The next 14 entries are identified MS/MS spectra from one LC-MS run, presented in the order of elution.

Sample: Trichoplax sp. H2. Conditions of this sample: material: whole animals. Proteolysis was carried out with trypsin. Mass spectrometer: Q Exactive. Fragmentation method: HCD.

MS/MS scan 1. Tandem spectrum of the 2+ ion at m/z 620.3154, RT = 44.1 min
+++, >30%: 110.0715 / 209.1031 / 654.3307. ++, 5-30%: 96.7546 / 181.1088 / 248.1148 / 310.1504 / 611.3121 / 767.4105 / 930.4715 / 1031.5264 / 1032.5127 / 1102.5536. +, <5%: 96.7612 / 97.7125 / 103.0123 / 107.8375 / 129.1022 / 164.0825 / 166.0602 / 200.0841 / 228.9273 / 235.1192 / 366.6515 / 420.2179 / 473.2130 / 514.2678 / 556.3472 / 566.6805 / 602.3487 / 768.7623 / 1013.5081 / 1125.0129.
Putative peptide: HATYLPHTSGR, probability 0.99
Chemical formula: C54H82N18O16
Calculated monoisotopic mass: 1238.6156 Da
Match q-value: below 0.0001
Observed mass: 1238.616 Da
Identified fragments: y4 at 420.2179 | y6 +PH at 654.3307 | y7 +L at 767.4105 | y8 +Y at 930.4715 | y9 +T at 1031.5264 | y10 +A at 1102.5536 | b2 +HA at 209.1031 | b3 +T at 310.1504 | b4 +Y at 473.2130 | y9-H2O at 1013.5081 | a2 at 181.1088 | precursor-H2O++ at 611.3121 | int. PH at 235.1192 | imm H at 110.0715

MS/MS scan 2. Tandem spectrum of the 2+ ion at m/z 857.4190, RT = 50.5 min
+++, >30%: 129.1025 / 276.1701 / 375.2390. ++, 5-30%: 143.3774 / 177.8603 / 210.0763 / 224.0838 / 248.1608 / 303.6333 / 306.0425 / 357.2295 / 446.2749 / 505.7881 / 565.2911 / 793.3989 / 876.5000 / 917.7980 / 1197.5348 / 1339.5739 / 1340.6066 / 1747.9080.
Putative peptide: FKVAAGSESGSQSTETK, probability 0.90
Chemical formula: C71H116N20O29
Calculated monoisotopic mass: 1712.8217 Da
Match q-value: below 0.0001
Observed mass: 1712.823 Da
Identified fragments: y2 +TK at 248.1608 | y5 +STE at 565.2911 | y12 at 1197.5348 | y14 +AA at 1339.5739 | b2 +FK at 276.1701 | b3 +V at 375.2390 | b4 +A at 446.2749 | y1-H2O at 129.1025 | b3-H2O at 357.2295

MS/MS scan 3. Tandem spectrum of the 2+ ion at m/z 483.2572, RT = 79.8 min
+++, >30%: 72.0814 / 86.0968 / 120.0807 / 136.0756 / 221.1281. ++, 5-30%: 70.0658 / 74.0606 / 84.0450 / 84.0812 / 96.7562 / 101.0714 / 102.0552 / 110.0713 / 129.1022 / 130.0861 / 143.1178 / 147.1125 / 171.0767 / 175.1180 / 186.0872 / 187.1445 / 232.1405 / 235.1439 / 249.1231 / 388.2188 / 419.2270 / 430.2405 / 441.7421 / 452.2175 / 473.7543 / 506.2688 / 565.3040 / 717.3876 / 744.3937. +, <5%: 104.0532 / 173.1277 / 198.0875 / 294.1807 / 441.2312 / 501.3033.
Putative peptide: TFSTVPSAR, probability 0.85
Chemical formula: C42H68N12O14
Calculated monoisotopic mass: 964.4978 Da
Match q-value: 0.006
Observed mass: 964.500 Da
Identified fragments: y1 +R at 175.1180 | y4 +PSA at 430.2405 | y7 +STV at 717.3876 | b2 +TF at 249.1231 | a1 at 74.0606 | a2 at 221.1281 | imm P at 70.0658 | imm V at 72.0814 | imm F at 120.0807

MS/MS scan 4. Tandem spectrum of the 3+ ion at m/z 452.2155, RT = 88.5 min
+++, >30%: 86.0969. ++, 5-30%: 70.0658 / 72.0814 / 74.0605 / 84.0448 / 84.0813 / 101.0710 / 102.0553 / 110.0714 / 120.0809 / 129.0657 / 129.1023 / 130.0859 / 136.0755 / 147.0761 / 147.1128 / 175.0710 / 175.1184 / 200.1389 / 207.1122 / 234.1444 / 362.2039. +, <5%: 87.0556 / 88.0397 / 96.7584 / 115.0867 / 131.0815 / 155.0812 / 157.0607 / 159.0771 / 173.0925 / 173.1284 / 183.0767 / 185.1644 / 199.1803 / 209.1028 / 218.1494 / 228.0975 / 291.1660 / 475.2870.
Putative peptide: SSASFYELHDAK, probability 0.90
Chemical formula: C60H87N15O21
Calculated monoisotopic mass: 1353.6201 Da
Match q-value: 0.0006
Observed mass: 1353.625 Da
Identified fragments: y1 +K at 147.1128 | y1++ at 74.0605 | y2 +A at 218.1494 | b2 +SS at 175.0710 | y1-H2O at 129.1023 | y1-NH3 at 130.0859 | y2-H2O at 200.1389 | b2-H2O at 157.0607 | b3-H2O at 228.0975 | a2 at 147.0761 | int. SA-CO at 131.0815 | int. SA at 159.0771 | imm E-H2O at 84.0448 | imm K-NH3 at 84.0813 | imm L/I at 86.0969 | imm D at 88.0397 | imm E at 102.0553 | imm H at 110.0714 | imm F at 120.0809 | imm Y at 136.0755

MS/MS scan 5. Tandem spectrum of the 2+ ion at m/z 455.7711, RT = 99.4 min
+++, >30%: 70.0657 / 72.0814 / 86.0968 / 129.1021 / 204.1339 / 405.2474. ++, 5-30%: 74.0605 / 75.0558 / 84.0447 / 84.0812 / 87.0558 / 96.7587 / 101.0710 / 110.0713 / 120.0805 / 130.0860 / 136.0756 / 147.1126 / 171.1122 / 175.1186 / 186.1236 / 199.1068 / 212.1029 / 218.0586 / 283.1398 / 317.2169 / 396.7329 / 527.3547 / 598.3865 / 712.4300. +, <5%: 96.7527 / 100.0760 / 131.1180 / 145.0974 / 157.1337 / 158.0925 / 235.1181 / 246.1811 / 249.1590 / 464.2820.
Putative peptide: TPNAPLIGK, probability 0.99
Chemical formula: C41H71N11O12
Calculated monoisotopic mass: 909.5284 Da
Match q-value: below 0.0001
Observed mass: 909.528 Da
Identified fragments: y1 +K at 147.1126 | y2 +G at 204.1339 | y3 +I at 317.2169 | y5 +PL at 527.3547 | y6 +A at 598.3865 | y7 +N at 712.4300 | y8++ +P at 405.2474 | b2 +TP at 199.1068 | y1-H2O at 129.1021 | y1-NH3 at 130.0860 | y2-H2O at 186.1236 | y8-NH3++ at 396.7329 | a1 at 74.0605 | a2 at 171.1122 | int. PN at 212.1029 | int. PNA at 283.1398 | imm P at 70.0657 | imm K-NH3 at 84.0812 | imm L/I at 86.0968 | imm N at 87.0558

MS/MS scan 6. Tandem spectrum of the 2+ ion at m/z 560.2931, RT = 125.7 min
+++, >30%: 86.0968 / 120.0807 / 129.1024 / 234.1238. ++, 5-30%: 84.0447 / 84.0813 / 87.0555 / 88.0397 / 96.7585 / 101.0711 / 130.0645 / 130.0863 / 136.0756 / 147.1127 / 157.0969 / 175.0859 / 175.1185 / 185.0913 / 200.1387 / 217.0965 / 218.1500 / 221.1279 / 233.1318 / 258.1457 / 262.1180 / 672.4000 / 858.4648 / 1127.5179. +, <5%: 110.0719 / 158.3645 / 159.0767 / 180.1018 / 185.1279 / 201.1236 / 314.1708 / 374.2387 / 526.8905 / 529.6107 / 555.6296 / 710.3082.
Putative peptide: NFGEIGQNIK, probability 0.90
Chemical formula: C49H78N14O16
Calculated monoisotopic mass: 1118.5720 Da
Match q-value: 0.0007
Observed mass: 1118.572 Da
Identified fragments: y1 +K at 147.1127 | y3 +NI at 374.2387 | y6 +IGQ at 672.4000 | y8 +GE at 858.4648 | b2 +NF at 262.1180 | y1-H2O at 129.1024 | y1-NH3 at 130.0863 | a1 at 87.0555 | a2 at 234.1238 | imm E-H2O at 84.0447 | imm K-NH3 at 84.0813 | imm L/I at 86.0968 | imm Q at 101.0711 | imm F at 120.0807

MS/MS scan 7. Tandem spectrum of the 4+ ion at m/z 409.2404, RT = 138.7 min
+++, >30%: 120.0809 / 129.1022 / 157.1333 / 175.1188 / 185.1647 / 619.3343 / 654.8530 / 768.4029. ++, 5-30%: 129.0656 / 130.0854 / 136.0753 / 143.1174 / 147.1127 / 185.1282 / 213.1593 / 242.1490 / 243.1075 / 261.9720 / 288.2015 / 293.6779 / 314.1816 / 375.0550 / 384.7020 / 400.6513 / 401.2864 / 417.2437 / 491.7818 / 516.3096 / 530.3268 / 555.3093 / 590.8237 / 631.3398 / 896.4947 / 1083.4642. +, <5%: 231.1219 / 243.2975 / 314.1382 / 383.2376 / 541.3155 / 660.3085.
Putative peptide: IVLAGAGGVKHDDLLR, probability 0.99
Chemical formula: C72H124N22O21
Calculated monoisotopic mass: 1632.9311 Da
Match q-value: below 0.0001
Observed mass: 1632.932 Da
Identified fragments: y1 +R at 175.1188 | y2 +L at 288.2015 | y3 +L at 401.2864 | y4 +D at 516.3096 | y5 +D at 631.3398 | y6 +H at 768.4029 | y6++ at 384.7020 | y7 +K at 896.4947 | y10++ +GGV at 555.3093 | y11++ +A at 590.8237 | y12++ +G at 619.3343 | y13++ +A at 654.8530 | b2 +IV at 213.1593 | a2 at 185.1647 | int. AG at 129.0656 | int. LA-CO at 157.1333 | int. LA at 185.1282 | int. LAG at 242.1490 | int. GAGG at 243.1075

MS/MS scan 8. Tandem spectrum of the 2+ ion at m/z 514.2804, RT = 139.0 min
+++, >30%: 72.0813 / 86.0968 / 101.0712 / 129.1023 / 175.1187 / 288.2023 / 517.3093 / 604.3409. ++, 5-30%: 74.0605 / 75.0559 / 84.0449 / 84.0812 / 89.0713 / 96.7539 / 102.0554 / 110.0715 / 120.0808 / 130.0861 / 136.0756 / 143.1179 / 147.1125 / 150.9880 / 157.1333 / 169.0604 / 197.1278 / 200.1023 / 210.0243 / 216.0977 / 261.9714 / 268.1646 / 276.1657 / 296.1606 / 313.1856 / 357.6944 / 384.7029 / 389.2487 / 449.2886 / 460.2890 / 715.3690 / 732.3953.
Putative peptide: (pyro)-QLAQSGAITR, probability 0.99
Chemical formula: C43H74N14O15
Calculated monoisotopic mass: 1026.5458 Da
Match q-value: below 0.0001
Observed mass: 1026.546 Da
Identified fragments: y1 +R at 175.1187 | y2 +T at 276.1657 | y3 +I at 389.2487 | y4 +A at 460.2890 | y5 +G at 517.3093 | y6 +S at 604.3409 | y7 +Q at 732.3953 | b3 +(pyro)-QLA at 296.1606 | y7-NH3 at 715.3690 | y7-H2O++ at 357.6944 | a1 at 84.0449 | a2 at 197.1278 | a3 at 268.1646 | int. AQ at 200.1023 | int. QS at 216.0977 | int. LAQ at 313.1856 | imm T at 74.0605 | imm L/I at 86.0968 | imm Q at 101.0712

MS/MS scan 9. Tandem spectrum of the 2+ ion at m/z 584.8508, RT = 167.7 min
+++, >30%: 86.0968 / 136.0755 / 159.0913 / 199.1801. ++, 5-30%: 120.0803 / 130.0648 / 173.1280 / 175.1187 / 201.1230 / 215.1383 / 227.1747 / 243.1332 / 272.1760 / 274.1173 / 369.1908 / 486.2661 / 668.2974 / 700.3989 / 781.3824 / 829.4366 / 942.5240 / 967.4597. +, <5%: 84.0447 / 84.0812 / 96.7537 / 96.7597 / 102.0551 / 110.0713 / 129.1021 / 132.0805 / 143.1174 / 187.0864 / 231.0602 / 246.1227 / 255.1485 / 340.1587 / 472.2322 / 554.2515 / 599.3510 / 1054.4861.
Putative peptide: LIIETLPNQK, probability 0.99
Chemical formula: C53H93N13O16
Calculated monoisotopic mass: 1167.6863 Da
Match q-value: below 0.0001
Observed mass: 1167.687 Da
Identified fragments: y4 at 486.2661 | y5 +L at 599.3510 | y6 +T at 700.3989 | y7 +E at 829.4366 | y8 +I at 942.5240 | b2 +LI at 227.1747 | y1-H2O at 129.1021 | a2 at 199.1801 | int. TL at 215.1383 | int. IE at 243.1332 | int. PNQ at 340.1587 | imm E-H2O at 84.0447 | imm K-NH3 at 84.0812 | imm L/I at 86.0968 | imm E at 102.0551
Probable second peptide in the scan: ISWINSYER [z=2] - y1 at 175.1187 | b2 at 201.1230 | y5 at 668.2974 | y6 at 781.3824 | y7 at 967.4597 | y8 at 1054.4861

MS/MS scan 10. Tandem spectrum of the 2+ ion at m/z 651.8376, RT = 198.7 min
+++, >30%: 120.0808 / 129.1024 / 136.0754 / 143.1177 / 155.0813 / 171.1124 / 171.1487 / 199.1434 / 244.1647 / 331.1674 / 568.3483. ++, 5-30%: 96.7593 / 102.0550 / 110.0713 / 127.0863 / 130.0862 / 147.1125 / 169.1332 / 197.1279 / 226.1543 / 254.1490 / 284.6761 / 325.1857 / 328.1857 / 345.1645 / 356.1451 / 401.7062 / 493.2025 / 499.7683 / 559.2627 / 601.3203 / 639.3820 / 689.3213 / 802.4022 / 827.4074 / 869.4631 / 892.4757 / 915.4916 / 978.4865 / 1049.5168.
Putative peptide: GPVAGIDFNVEGK, probability 0.90
Chemical formula: C58H91N15O19
Calculated monoisotopic mass: 1301.6616 Da
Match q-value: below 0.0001
Observed mass: 1301.661 Da
Identified fragments: y1 +K at 147.1125 | y9 at 978.4865 | y10 +A at 1049.5168 | b2 +GP at 155.0813 | b3 +V at 254.1490 | b4 +A at 325.1857 | y1-H2O at 129.1024 | y1-NH3 at 130.0862 | a2 at 127.0863 | a3 at 226.1543 | imm E at 102.0550 | imm F at 120.0808

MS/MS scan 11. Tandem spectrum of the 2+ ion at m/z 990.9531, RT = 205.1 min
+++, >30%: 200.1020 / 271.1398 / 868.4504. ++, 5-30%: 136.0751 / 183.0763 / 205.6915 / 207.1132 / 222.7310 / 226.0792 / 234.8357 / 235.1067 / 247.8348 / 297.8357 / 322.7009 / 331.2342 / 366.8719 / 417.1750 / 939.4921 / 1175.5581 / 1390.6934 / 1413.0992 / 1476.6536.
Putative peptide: AQAYASGDDYAPYNYLAK, probability 0.90
Chemical formula: C90H125N21O30
Calculated monoisotopic mass: 1979.8901 Da
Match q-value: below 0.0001
Observed mass: 1979.892 Da
Identified fragments: y3 +LAK at 331.2342 | y7 at 868.4504 | y8 +A at 939.4921 | y13 at 1476.6536 | b2 +AQ at 200.1020 | b3 +A at 271.1398 | b2-NH3 at 183.0763 | b4-NH3 at 417.1750 | int. AY-CO at 207.1132 | int. AY at 235.1067 | imm Y at 136.0751

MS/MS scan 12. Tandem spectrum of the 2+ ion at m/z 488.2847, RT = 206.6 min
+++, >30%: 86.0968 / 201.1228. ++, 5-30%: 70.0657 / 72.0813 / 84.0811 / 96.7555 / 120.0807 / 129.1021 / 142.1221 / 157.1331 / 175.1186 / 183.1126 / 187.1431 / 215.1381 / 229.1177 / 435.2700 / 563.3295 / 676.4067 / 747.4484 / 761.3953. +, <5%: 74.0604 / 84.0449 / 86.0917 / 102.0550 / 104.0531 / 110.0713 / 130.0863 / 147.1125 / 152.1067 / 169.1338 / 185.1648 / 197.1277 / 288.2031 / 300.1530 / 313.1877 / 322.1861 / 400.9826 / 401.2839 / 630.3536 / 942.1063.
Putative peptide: EVALQIFR, probability 0.99
Chemical formula: C45H74N12O12
Calculated monoisotopic mass: 974.5549 Da
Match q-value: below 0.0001
Observed mass: 974.555 Da
Identified fragments: y1 +R at 175.1186 | y2 +F at 322.1861 | y3 +I at 435.2700 | y4 +Q at 563.3295 | y5 +L at 676.4067 | y6 +A at 747.4484 | b2 +EV at 229.1177 | b3 +A at 300.1530 | a1 at 102.0550 | a2 at 201.1228 | int. ALQ at 313.1877 | imm V at 72.0813 | imm E-H2O at 84.0449 | imm L/I at 86.0968 | imm F at 120.0807

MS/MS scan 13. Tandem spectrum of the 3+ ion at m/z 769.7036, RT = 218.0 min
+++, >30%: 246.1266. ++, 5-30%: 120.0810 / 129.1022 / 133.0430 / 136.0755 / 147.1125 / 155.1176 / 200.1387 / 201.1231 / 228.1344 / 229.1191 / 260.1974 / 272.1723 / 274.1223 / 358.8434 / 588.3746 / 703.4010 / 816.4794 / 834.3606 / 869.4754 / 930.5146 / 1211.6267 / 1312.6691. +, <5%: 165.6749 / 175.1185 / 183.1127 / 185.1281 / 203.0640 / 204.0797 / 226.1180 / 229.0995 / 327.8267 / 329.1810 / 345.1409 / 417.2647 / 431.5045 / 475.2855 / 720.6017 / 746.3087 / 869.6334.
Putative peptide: C(cam)ISDAADKC(cam)NELNIDLSQIK, probability 0.90
Chemical formula: C94H159N27O36S2
Calculated monoisotopic mass: 2306.0882 Da
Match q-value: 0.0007
Observed mass: 2306.089 Da
Identified fragments: y1 +K at 147.1125 | y2 +I at 260.1974 | y4 +SQ at 475.2855 | y5 +L at 588.3746 | y6 +D at 703.4010 | y7 +I at 816.4794 | y8 +N at 930.5146 | b2 +C(cam)I at 274.1223 | b13++ at 746.3087 | y1-H2O at 129.1022 | a1 at 133.0430 | a2 at 246.1266 | int. IS-H2O at 183.1127 | int. LN-CO at 200.1387 | int. IS at 201.1231 | int. SD at 203.0640 | int. LN at 228.1344 | int. ID at 229.1191 | int. LSQ at 329.1810 | int. SDAA at 345.1409

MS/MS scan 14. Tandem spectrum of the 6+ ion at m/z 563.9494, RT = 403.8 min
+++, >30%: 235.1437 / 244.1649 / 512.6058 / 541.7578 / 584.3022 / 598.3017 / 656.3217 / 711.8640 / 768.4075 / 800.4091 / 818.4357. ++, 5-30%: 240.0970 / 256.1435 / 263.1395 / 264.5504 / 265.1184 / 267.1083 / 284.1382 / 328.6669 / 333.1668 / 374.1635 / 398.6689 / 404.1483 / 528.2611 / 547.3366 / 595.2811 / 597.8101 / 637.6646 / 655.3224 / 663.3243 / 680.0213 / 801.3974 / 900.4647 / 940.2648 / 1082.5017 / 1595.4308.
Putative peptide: VKDDHPWFGIEQEYVLLDHEKPLC(cam)WPK, probability 0.90
Chemical formula: C158H228N38O43S
Calculated monoisotopic mass: 3377.6543 Da
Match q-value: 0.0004
Observed mass: 3377.653 Da
Identified fragments: y2 +PK at 244.1649 | y6 at 800.4091 | y9++ +HEK at 597.8101 | y10++ +D at 655.3224 | y11++ +L at 711.8640 | y12++ +L at 768.4075 | y12+++ at 512.6058 | b5 at 595.2811 | b9 at 1082.5017 | b9++ at 541.7578 | b10++ +I at 598.3017 | int. YV-CO at 235.1437 | int. PW-CO at 256.1435 | int. YV at 263.1395 | int. HE at 267.1083 | int. PW at 284.1382